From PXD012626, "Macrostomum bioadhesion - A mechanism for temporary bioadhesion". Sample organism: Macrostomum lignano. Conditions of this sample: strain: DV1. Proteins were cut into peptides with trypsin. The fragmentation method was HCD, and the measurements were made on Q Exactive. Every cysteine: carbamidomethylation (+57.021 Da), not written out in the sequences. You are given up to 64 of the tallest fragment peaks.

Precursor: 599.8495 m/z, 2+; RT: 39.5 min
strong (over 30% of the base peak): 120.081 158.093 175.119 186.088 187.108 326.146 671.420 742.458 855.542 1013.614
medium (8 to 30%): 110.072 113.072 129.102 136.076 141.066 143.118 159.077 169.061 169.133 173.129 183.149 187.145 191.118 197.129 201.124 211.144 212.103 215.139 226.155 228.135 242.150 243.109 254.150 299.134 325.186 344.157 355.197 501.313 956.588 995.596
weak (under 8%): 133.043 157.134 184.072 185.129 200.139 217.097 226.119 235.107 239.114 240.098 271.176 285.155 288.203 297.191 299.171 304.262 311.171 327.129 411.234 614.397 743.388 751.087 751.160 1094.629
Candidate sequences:
1. NAGTIAGLNVLR (confidence 0.99)
PTMs: none; Monoisotopic mass: 1197.6830 Da; Intensity explained: 59%; Bond coverage: 9 of 11; Precursor neutral mass: 1197.684 Da
Matched peaks:
141.066 internal GT-H2O
157.134 internal IA-CO
158.093 a2
159.077 internal GT
169.061 b2-NH3
175.119 y1
185.129 internal IA
186.088 b2
187.145 internal TI-CO
197.129 internal TI-H2O
200.139 internal LN-CO
215.139 internal TI
228.135 internal LN
242.150 internal IAG
243.109 b3
271.176 y2-NH3
285.155 internal GLN
288.203 y2
326.146 b4-H2O
327.129 b4-NH3
344.157 b4
501.313 y4
614.397 y5
671.420 y6
742.458 y7
855.542 y8
956.588 y9
995.596 y10-H2O
1013.614 y10